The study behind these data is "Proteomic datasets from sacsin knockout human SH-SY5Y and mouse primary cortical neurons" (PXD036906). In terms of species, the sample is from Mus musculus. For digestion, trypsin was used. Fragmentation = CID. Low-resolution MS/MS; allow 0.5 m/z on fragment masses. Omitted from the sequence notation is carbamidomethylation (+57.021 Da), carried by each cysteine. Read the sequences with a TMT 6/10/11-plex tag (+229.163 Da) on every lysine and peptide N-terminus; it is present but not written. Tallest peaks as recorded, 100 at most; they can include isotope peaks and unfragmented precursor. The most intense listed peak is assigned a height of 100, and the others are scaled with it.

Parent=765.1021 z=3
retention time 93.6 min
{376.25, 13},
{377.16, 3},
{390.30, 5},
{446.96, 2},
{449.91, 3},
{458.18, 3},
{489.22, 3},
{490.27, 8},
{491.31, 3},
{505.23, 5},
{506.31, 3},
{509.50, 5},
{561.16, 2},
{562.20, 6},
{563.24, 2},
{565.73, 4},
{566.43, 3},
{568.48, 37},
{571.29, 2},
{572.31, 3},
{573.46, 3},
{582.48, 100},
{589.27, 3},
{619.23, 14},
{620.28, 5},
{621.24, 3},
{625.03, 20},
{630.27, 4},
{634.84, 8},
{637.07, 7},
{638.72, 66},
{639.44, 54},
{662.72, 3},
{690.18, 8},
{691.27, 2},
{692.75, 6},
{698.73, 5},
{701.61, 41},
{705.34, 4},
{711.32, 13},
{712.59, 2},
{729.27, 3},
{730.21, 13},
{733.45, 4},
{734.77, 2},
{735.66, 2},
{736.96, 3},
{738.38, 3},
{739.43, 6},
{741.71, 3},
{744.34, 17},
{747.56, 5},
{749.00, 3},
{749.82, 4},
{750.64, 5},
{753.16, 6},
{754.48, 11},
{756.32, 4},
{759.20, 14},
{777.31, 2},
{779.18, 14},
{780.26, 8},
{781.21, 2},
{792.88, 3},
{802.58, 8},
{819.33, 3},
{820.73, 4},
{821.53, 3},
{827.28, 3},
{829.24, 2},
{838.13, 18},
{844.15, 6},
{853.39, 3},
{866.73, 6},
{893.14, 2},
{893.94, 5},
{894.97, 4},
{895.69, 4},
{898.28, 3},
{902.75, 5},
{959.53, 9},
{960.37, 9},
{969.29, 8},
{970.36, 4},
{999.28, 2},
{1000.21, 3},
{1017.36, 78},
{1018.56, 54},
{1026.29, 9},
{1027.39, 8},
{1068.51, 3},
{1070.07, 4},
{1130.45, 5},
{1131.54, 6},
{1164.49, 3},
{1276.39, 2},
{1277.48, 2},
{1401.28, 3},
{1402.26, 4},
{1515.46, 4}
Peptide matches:
- DILQQAAGHLPTETVNK [confident, 99%]
Modifications: only the fixed ones
Monoisotopic mass: 2292.2843 Da
Precursor mass error: +0.1 ppm
Intensity explained: 41%
Ion assignments: 582.48: b9^2; 1017.36: y7; 638.72: b10^2; 625.03: y9-H2O^2; 759.20: prec-H2O^3; 376.25: y1; 1026.29: b8; 959.53: b16^2; 490.27: y2; 690.18: y4; 1027.39: b8 isotope; 969.29: b7; 1130.45: y8; 565.73: y8^2; 970.36: b7 isotope; 898.28: b6; 589.27: y3; 827.28: b5; 377.16: y1 isotope; 819.33: y5; 491.31: y2 isotope; 458.18: b2; 662.72: y10^2; 691.27: y4 isotope